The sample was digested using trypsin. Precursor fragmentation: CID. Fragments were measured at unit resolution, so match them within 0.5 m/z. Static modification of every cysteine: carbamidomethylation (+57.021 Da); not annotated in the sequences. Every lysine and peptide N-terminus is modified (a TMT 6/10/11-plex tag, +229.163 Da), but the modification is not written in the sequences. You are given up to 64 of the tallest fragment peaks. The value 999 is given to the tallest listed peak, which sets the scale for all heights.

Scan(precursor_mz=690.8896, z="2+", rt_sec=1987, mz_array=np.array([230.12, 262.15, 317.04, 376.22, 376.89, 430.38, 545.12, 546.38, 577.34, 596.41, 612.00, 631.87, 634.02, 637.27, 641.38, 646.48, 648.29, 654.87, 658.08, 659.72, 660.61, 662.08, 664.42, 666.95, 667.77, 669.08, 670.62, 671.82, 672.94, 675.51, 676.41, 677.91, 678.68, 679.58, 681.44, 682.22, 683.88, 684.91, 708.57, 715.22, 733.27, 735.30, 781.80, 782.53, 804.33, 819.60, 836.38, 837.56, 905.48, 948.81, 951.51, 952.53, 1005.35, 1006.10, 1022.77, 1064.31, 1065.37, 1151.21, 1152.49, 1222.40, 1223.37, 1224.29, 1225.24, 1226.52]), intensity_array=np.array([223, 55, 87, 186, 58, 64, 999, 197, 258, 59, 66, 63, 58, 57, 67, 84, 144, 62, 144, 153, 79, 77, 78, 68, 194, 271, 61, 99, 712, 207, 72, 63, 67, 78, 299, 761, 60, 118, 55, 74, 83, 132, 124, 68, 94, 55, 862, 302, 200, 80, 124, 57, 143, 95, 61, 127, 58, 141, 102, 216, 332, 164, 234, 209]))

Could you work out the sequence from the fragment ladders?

A precursor at m/z 690.8896 with charge 2+ means a neutral mass of 1379.765 Da.

y ions: C-terminus first, starting mass water plus a proton (19.018):
y1 376.22: +357.20 = K(+229.16)
y3 577.34: +201.12 = a gap that could be N + S
y4 648.29: +70.95 = A
y5 735.30: +87.01 = S
y6 836.38: +101.08 = T
y7 951.51: +115.13 = D
Last y ion to MH+: 429.26 = a gap that could be A + E, or L/I + S, or T + V, after taking off the terminal +229.16

The b ladder begins at 1.007 (a proton) and is read from the N-terminus:
b1 317.04: +316.03 = S with the terminal +229.16
b3 545.12: +228.08 = a gap that could be D + L/I, or E + V, or M + P, or N + N
b5 733.27: +188.15 = a gap that could be G + M, or S + T
b6 804.33: +71.06 = A
b8 1005.35: +201.02 = a gap that could be N + S
From the final b ion to the full peptide (MH+, water subtracted): 357.41 = K(+229.16)

Across the two ladders, b 317.04 to the complement of y 951.51: 113.23 = L/I

Result: SLDTSA<gap 201.02>K, incomplete where a mass is shown. Read L as L or I.

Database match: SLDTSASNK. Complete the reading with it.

- SN: calculated 201.075, observed 201.02
Total: 1379.766 Da calculated, 1379.765 Da from the precursor.

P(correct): 99%
What each peak is: 317.04 is b1, 376.22 is y1, 545.12 is b3, 577.34 is y3, 648.29 is y4, 682.22 is parent-H2O 2+, 715.22 is b5-H2O, 733.27 is b5, 735.30 is y5, 804.33 is b6, 836.38 is y6, 837.56 is y6 M+1, 951.51 is y7, 952.53 is y7 M+1, 1005.35 is b8